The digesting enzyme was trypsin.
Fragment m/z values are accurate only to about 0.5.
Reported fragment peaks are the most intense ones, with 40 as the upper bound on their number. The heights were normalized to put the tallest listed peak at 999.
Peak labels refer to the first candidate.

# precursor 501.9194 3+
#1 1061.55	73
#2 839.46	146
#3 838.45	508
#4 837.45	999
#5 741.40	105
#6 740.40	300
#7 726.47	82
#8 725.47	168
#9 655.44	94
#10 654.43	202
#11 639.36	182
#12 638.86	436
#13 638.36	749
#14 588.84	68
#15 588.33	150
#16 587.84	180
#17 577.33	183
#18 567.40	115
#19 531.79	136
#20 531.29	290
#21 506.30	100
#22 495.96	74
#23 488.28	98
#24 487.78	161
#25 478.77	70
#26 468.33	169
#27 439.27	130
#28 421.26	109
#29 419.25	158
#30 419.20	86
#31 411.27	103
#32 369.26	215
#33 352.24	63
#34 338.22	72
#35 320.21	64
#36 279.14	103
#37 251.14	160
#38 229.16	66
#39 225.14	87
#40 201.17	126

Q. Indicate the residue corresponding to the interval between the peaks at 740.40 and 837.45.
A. Measured gap 97.05 versus residue mass 97.05: a match to proline (P).

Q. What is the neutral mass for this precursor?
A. Computed: 1502.736 Da. Method: (m/z − 1.00728) × 3.

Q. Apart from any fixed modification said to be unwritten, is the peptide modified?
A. No modifications to list.

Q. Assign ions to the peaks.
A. 506.30 = y4, 577.33 = y5, 740.40 = y6, 837.45 = y7, 419.25 = y7²⁺, 487.78 = y8²⁺, 1061.55 = y9, 531.29 = y9²⁺, 587.84 = y10²⁺, 638.36 = y11²⁺, 229.16 = b2, 478.77 = y8-H2O²⁺, 201.17 = a2, 495.96 = precursor-H2O³⁺, 741.40 = y6 M+1, 838.45 = y7 M+1

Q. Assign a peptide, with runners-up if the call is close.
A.
#1 DLTISHPYATTER [99%]

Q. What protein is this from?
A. Diacylglycerol pyrophosphate phosphatase 1 (DPP1, Q05521), residues 49 to 61.

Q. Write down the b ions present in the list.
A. b2.

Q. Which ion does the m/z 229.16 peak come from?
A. The ion b2 accounts for m/z 229.16: the first 2 residues (DL), charge 1+.

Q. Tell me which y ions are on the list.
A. y4, y5, y6, y7, y8, y9, y10 and y11.